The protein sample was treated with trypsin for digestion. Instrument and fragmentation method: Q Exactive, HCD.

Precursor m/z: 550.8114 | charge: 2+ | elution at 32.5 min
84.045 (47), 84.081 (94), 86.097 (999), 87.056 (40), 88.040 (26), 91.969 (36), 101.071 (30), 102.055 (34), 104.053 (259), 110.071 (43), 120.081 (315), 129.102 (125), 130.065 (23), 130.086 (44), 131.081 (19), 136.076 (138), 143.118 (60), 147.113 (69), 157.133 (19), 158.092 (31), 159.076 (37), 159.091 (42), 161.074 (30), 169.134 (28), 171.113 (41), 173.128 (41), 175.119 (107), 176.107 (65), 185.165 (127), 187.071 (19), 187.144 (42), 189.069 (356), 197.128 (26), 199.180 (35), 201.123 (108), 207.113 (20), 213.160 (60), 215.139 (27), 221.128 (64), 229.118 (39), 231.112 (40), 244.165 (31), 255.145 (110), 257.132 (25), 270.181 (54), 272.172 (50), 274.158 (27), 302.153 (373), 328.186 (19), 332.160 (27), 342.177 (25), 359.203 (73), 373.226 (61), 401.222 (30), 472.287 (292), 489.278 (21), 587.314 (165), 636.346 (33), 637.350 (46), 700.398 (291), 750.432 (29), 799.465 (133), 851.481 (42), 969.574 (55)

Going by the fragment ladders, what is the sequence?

The precursor at m/z 550.8114 with charge 2+ has a neutral mass of 1099.608 Da.

y series (read from the C-terminus; start 19.018, water plus a proton):
y1 175.119: +156.101 = R
y2 272.172: +97.053 = P
y3 359.203: +87.031 = S
y4 472.287: +113.084 = L/I
y5 587.314: +115.027 = D
y6 700.398: +113.084 = L/I
y7 799.465: +99.067 = V
y9 969.574: +170.109 = a gap that may be A + V, or G + L/I (this step gives no order)
From: last y ion; to: whole peptide (MH+); difference: 131.04 = M

b series, read from the N-terminus, beginning at a proton (1.007):
b2 189.069: +188.062 = a gap that may be G + M, or S + T (this step gives no order)
b3 302.153: +113.084 = L/I
b4 401.222: +99.069 = V

Joining the ladders at b 189.069 and y 969.574: 57.02 = G

The matched sequence, MGLVLDISPR, has a theoretical mass of 1099.606 Da. Note that the steps do not separate L from I.

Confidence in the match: very high
What each peak is: 86.097 = imm L/I, 88.040 = imm D, 104.053 = imm M, 143.118 = int(GL-CO), 158.092 = y1-NH3, 161.074 = a2, 171.113 = int(GL), 173.128 = int(IS-CO), 175.119 = y1, 185.165 = int(LV-CO), 189.069 = b2, 201.123 = int(IS), 213.160 = int(LV), 229.118 = int(LD), 255.145 = y2-NH3, 270.181 = int(GLV), 272.172 = y2, 274.158 = a3, 302.153 = b3, 328.186 = int(VLD), 342.177 = y3-NH3, 359.203 = y3, 373.226 = a4, 401.222 = b4, 472.287 = y4, 587.314 = y5, 700.398 = y6, 799.465 = y7, 969.574 = y9